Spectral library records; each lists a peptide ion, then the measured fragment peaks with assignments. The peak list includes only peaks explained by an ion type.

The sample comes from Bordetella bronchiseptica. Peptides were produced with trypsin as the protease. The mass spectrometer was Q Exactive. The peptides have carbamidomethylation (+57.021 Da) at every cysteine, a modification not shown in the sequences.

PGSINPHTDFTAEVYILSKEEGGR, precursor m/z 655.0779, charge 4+
<pre>
102.055 <0.07> (E immonium)
110.072 <0.18> (H immonium)
120.081 <0.19> (F immonium)
127.087 <0.06> (a2)
136.076 <1.00> (Y immonium)
155.081 <0.08> (b2)
173.092 <0.04> (TA internal)
173.129 <0.03> (SI-CO internal)
175.119 <0.10> (y1)
201.124 <0.04> (SI internal)
216.135 <0.03> (SK internal)
227.176 <0.03> (IL internal)
235.144 <0.70> (VY-CO internal)
242.112 <0.05> (b3)
263.139 <0.32> (VY internal)
289.161 <0.05> (y3)
300.156 <0.03> (AEV internal)
418.205 <0.05> (y4)
469.239 <0.03> (b5)
547.246 <0.09> (y5)
675.339 <0.06> (y6)
684.321 <0.04> (b13 2+)
762.375 <0.20> (y7)
875.457 <0.15> (y8)
988.538 <0.08> (y9)
1151.606 <0.05> (y10)
</pre>
Certainty: 99%

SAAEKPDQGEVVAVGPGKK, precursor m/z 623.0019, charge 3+
<pre>
101.072 <0.37> (Q immonium)
102.055 <0.24> (E immonium)
127.087 <0.08> (GP-CO internal)
129.102 <1.00> (y1-H2O)
130.086 <0.26> (y1-NH3)
131.082 <0.70> (a2)
141.066 <0.07> (b2-H2O)
143.118 <0.12> (VA-CO internal)
147.112 <0.34> (y1)
155.081 <0.09> (GP internal)
159.076 <0.56> (b2)
171.113 <0.08> (VA internal)
173.092 <0.10> (AE-CO internal)
185.092 <0.07> (PD-CO internal)
186.123 <0.11> (GK internal)
187.072 <0.08> (GE internal)
201.087 <0.09> (AE internal)
212.103 <0.11> (b3-H2O)
213.088 <0.09> (PD internal)
230.113 <0.22> (b3)
244.094 <0.10> (DQ internal)
283.175 <0.21> (PGK internal)
340.197 <0.12> (GPGK internal)
359.158 <0.08> (b4)
429.282 <0.17> (y4)
486.303 <0.42> (y5)
527.207 <0.07> (PDQGE internal)
585.377 <0.29> (y6)
656.411 <0.52> (y7)
755.479 <0.42> (y8)
827.400 <0.07> (b8)
852.422 <0.25> (b18-NH3 2+)
854.554 <0.09> (y9)
1013.450 <0.28> (b10)
1112.519 <0.18> (b11)
1380.758 <0.07> (y14)
</pre>
Certainty: 99%